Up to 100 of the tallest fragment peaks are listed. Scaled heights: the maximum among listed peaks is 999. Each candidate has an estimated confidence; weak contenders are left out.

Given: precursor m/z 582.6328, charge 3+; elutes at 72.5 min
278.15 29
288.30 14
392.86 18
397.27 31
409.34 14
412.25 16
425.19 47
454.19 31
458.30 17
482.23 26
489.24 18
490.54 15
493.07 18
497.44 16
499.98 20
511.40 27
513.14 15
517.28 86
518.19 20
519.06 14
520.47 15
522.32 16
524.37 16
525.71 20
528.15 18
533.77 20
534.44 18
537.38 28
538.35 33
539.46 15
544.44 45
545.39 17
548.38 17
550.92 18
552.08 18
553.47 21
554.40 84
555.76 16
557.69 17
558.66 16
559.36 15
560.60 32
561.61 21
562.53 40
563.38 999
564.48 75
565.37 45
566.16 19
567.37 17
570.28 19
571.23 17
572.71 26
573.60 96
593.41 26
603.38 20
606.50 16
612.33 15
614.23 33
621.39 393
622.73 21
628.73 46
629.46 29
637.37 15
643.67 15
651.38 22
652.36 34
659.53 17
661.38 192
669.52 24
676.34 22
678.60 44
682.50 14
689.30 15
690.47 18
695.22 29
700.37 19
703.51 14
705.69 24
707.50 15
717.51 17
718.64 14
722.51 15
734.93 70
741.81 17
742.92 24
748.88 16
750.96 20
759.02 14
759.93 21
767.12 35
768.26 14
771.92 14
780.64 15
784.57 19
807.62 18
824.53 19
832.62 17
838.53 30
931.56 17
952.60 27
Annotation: 517.28 -> y4, 563.38 -> y10++, 661.38 -> y12++ +PV, 734.93 -> y13++ +F, 278.15 -> b3 +GGY, 425.19 -> b4 +F, 621.39 -> b6 +PV, 554.40 -> y10-H2O++, 518.19 -> y4 isotope
Match: GGYFPVPPVDSLNDIR
Confidence: 99%
Runners-up: none
Formula: C80H120N20O24
Monoisotopic mass: 1744.8784 Da
Matched intensity: 48%
Bond coverage: 4 of 15
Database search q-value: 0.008
Measured neutral mass: 1744.877 Da
Residues whose order the peaks leave open: G1-Y3, P5-V6, P7-L12, N13-R16

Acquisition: Metaproteogenomics of a high-CO2 cold-water geyser groundwater community enriched in Gracilibacteria, sampled over a 12-day time series. Groundwater was sequentially filtered onto 0.2-µm and 0.1-µm filters; metaproteomes were measured for a time series of 0.2-µm filters, pooled size fractions and a bulk 0.1-µm filter to infer Gracilibacteria lifestyle from expressed proteins. Sample details: organism: groundwater microbial community; material: filtered groundwater biomass; setting: high-CO2 cold-water geyser groundwater; extract: SDS protein extract, in-gel tryptic digest. Proteins were proteolysed with trypsin. Measured on LTQ Orbitrap Elite (CID). MS2 resolution: low (0.5 m/z tolerance).